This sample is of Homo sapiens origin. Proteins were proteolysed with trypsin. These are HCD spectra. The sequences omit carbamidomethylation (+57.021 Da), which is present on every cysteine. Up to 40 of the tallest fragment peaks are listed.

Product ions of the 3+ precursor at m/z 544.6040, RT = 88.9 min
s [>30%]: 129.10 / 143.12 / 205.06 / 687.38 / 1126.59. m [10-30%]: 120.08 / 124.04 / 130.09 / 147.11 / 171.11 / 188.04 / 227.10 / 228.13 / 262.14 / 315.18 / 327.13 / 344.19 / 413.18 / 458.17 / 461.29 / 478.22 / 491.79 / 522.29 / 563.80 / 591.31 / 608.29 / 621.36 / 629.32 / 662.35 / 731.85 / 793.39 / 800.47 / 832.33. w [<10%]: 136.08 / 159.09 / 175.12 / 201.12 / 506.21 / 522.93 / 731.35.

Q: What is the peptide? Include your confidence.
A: GIGM[+15.9949]MPNDIPEWKK (confidence 85%) or GIGMM[+15.9949]PNDIPEWKK (confidence 15%)
Too few site-determining ions to place the modification firmly.

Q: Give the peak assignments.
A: 147.11 (y1), 461.29 (y3), 687.38 (y5), 344.19 (y5^2+), 800.47 (y6), 1126.59 (y9), 563.80 (y9^2+), 629.32 (y10^2+), 731.35 (y12^2+), 171.11 (b2), 228.13 (b3), 506.21 (b5), 832.33 (b8), 129.10 (y1-H2O), 130.09 (y1-NH3), 143.12 (a2), 205.06 (int. GM[+15.9949]), 227.10 (int. PE), 315.18 (int. WK), 327.13 (int. PND), 413.18 (int. PEW), 458.17 (int. MPND), 159.09 (imm. W), 731.85 (y12^2+ M+1)